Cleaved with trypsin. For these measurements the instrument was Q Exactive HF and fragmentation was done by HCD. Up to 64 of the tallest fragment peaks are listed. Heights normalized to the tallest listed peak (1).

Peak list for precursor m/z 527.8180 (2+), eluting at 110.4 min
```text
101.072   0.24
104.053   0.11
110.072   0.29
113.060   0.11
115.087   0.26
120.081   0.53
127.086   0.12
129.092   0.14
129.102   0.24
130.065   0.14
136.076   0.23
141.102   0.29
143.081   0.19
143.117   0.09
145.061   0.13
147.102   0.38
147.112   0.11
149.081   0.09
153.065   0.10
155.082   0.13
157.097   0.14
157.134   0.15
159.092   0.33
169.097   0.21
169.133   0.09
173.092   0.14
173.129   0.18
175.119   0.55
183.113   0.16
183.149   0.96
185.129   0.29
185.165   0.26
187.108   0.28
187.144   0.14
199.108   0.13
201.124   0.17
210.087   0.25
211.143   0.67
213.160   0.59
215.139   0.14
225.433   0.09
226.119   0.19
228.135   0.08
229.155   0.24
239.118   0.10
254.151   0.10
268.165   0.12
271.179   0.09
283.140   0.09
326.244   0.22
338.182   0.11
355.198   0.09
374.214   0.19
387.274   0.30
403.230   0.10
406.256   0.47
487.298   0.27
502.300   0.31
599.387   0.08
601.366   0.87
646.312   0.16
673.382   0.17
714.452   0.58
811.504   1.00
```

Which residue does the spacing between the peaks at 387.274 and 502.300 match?
Delta = 115.026; match: aspartate (D) (residue mass 115.027).

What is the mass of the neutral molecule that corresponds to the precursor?
Evaluating 2 × (m/z − 1.00728) gives 1053.621 Da.

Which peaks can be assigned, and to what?
145.061  b2
175.119  y1
226.119  b3-18
254.151  int. GVP
271.179  y2-17
387.274  y3
406.256  y7^2
502.300  y4
601.366  y5
714.452  y6
811.504  y7

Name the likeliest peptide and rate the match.
SGVPLVDVLR - 0.99

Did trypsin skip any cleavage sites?
None present.

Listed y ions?
y1, y3, y4, y5, y6 and y7.

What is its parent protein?
Uncharacterized protein (CHLRE_02g084150v5, A0A2K3E0P6), residues 2732 to 2741.

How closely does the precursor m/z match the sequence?
A theoretical m/z of 527.8164 puts the error at +3.0 ppm.